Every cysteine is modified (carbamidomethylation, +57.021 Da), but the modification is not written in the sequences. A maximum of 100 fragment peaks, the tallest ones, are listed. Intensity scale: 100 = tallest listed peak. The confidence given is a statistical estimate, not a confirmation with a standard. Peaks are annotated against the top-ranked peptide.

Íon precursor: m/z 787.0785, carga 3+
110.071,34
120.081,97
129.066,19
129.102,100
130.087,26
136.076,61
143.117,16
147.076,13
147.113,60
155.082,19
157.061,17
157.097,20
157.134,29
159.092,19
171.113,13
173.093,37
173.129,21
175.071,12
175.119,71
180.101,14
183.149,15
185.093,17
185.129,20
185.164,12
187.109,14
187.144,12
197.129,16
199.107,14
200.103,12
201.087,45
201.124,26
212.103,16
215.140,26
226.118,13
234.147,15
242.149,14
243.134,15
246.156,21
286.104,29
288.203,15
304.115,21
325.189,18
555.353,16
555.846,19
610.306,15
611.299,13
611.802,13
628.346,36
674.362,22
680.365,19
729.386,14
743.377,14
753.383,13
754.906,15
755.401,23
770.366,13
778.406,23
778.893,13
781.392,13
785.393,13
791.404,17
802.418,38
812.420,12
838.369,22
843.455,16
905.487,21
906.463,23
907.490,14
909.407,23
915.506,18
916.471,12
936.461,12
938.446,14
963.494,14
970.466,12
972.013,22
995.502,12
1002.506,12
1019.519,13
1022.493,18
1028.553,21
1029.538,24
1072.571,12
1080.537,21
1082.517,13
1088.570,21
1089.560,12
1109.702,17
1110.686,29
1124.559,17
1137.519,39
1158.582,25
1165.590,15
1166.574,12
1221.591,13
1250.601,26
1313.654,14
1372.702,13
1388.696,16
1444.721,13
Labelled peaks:
y(1) +R	175.119
y(5)	674.362
y(6) +Q	802.418
y(7) +L	915.506
y(8) +N	1029.538
y(9) +E	1158.582
y(11) +TI	1372.702
y(15)²⁺	907.490
y(16)²⁺ +E	972.013
y(17)²⁺ +I	1028.553
b(2) +SS	175.071
b(3) +E	304.115
b(8)	916.471
b(13)	1444.721
y(6)-NH3	785.393
y(16)-NH3²⁺	963.494
b(2)-H2O	157.061
b(3)-H2O	286.104
b(7)-H2O	770.366
b(9)-NH3	970.466
b(12)-NH3	1313.654
a(2)	147.076
prec-NH3³⁺	781.392
Candidate peptides: {"SSEIEELKATIENLQENQKR": "99%"}
Precursor mass error: +4.7 ppm
Protein: Pericentrin (PCNT, O95613)
Location: 1711-1730
Organism: Homo sapiens
Measured neutral mass: 2358.214 Da
Order taken from the database: E6-K8, T10-I11, E16-K19

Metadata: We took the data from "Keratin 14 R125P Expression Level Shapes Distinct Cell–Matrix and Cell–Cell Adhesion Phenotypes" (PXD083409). Taxonomy: Homo sapiens. The sample: material: integrin adhesion complexes from keratinocytes; time: 72 h culture; extract: DTBP-crosslinked integrin adhesion complex isolation, in-gel trypsin digestion. enzyme=trypsin. Which instrument? Q Exactive HF.